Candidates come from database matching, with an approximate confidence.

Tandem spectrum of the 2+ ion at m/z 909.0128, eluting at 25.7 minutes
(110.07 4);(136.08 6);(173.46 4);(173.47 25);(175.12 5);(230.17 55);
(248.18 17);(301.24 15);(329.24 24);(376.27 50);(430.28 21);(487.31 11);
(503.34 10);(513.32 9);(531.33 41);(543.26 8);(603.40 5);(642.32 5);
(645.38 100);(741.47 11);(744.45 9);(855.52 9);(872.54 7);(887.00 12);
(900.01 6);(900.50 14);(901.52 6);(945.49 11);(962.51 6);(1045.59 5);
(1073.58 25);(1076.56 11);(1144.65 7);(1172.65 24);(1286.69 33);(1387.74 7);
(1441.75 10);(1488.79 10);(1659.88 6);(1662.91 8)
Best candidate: [TMT6plex]-VTTPINW[Dioxidation]VPGDK[TMT6plex]
ID confidence: strong
Runners-up: none
Modifications: a TMT 6/10/11-plex tag on the N-terminus, dioxidation on W7 and a TMT 6/10/11-plex tag on K12 | Precursor error: -1.4 ppm | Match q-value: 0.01 | Source protein: Putative mitochondrial peroxiredoxin prx1 protein (CTHT_0047710, G0SAT5) | Position in protein: 179-190 | Protein's organism: Chaetomium thermophilum | Neutral mass: 1816.011 Da
Peak labels: 230.17 [whole tag], 301.24 [a1], 329.24 [b1], 376.27 [y1], 430.28 [b2], 503.34 [a3], 513.32 [b3-H2O], 531.33 [b3], 543.26 [internal PINW[Dioxidation]], 642.32 [internal PINW[Dioxidation]V], 645.38 [y4], 741.47 [b5], 744.45 [y5], 855.52 [b6], 900.01 [prec-H2O 2+], 900.50 [prec-NH3 2+], 945.49 [y6-NH3], 962.51 [y6], 1045.59 [a7], 1073.58 [b7], 1076.56 [y7], 1144.65 [a8], 1172.65 [b8], 1286.69 [y9], 1387.74 [y10], 1441.75 [b11], 1488.79 [y11]

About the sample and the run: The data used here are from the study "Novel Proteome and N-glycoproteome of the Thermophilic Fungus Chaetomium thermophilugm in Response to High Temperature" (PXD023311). Sample organism: Thermochaetoides thermophila. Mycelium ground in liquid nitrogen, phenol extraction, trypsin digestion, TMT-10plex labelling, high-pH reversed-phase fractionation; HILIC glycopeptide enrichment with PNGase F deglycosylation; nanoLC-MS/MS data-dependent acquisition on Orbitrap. Sample conditions: strain: CGMCC 3.17990; material: mycelium; medium: CCM medium; time: 3 days growth; temperature: 30, 50 and 55 °C mixed in one TMT set; fraction: 15. Protease: trypsin. Instrument: Q Exactive Plus, HCD.